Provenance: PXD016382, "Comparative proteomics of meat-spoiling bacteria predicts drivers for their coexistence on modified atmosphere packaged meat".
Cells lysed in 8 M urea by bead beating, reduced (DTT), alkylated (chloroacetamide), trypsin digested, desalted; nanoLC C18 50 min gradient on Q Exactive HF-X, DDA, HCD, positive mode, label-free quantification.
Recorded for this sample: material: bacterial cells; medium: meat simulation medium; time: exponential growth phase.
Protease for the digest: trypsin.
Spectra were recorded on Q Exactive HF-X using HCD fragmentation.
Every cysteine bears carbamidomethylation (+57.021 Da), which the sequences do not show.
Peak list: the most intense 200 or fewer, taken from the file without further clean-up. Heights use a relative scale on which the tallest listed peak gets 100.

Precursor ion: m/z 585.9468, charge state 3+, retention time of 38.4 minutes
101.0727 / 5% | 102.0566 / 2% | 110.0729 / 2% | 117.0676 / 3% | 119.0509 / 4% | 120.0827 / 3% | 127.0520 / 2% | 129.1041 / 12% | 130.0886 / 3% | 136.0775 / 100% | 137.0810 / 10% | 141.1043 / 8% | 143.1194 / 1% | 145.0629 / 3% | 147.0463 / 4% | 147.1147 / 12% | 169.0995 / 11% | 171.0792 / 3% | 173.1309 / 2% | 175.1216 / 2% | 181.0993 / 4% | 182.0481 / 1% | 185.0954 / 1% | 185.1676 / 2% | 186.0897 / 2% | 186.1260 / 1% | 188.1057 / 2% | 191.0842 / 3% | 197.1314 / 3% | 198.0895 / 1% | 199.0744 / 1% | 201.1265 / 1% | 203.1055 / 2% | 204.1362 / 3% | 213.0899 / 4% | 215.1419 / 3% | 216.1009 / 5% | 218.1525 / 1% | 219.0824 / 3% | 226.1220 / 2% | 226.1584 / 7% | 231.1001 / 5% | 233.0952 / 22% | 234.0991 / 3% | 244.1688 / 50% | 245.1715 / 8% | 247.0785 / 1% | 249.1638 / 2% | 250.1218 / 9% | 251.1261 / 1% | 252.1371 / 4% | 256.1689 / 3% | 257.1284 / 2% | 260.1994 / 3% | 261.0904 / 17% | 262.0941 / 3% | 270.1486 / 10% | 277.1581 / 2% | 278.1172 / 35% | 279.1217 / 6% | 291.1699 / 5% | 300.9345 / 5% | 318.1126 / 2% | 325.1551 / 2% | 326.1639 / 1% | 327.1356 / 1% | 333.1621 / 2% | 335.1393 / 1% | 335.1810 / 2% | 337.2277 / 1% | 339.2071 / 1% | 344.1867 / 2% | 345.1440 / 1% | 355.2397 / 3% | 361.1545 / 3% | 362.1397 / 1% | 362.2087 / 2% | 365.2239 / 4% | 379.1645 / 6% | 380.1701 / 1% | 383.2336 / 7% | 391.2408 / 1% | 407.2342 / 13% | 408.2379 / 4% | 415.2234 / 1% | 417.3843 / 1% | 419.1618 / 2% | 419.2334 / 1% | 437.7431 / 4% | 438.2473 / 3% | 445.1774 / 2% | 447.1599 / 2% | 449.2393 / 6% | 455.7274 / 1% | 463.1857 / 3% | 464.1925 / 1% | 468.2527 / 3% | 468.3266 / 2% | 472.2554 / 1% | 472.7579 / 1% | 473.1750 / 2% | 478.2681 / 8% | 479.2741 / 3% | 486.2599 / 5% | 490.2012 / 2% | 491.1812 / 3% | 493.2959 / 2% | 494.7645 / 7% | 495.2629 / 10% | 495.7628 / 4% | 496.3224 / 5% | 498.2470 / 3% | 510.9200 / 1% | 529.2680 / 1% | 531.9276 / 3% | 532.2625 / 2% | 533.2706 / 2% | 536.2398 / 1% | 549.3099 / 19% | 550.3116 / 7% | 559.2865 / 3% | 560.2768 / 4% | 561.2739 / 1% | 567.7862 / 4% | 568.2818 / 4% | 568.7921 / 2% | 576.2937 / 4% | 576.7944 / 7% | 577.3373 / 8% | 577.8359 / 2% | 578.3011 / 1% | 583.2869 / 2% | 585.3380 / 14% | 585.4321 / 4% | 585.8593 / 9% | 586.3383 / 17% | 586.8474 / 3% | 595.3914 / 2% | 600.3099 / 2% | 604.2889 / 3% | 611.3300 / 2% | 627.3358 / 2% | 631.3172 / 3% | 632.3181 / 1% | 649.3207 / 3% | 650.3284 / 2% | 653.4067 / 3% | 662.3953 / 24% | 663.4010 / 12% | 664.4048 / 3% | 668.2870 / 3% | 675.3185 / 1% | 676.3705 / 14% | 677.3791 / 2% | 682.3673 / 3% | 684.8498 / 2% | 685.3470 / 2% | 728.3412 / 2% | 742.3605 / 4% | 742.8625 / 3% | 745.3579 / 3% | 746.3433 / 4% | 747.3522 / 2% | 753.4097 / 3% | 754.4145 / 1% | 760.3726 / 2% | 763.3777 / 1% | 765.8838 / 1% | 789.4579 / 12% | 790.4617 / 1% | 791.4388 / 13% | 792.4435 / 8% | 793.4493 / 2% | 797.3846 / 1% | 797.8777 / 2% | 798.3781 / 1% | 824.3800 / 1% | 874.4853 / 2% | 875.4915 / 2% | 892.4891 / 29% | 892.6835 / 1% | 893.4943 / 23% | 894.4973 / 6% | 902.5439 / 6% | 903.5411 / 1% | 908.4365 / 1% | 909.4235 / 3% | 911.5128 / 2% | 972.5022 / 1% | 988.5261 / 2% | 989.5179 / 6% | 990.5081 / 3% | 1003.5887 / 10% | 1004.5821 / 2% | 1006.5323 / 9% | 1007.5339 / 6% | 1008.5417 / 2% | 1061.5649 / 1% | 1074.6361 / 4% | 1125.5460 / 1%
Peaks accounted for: y1 +K (147.1147); y3 +GM (335.1810); y4 +Y (498.2470); y5 +L (611.3300); y6 +A (682.3673); y7 +A (753.4097); y11 (1125.5460); y12++ +K (627.3358); y13++ +D (684.8498); y14++ +D (742.3605); b2 +GS (145.0629); y1-H2O (129.1041); y1-NH3 (130.0886); y11-CH4SO (1061.5649); y15-H2O++ (797.3846); y15-NH3++ (797.8777); b2-H2O (127.0520); a2 (117.0676); immonium Q (101.0727); immonium Y (136.0775); immonium Y isotope (137.0810); y13++ isotope (685.3470); y14++ isotope (742.8625); y7 isotope (754.4145); y15-NH3++ isotope (798.3781)
Peptide: GSQDDKGPAM[+15.9949]AALYGMK (fairly high, 90%)
Theoretical neutral mass: 1754.7968 Da
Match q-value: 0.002
Neutral mass: 1754.819 Da
Probably mixed in: YNTELAAYPK (2+, m/z 585.30): y2 (244.1688); b2 (278.1172); b3 (379.1645); y3 (407.2342); y5 (549.3099); y6 (662.3953); b7 (763.3777); y7 (791.4388); y8 (892.4891); y9 (1006.5323)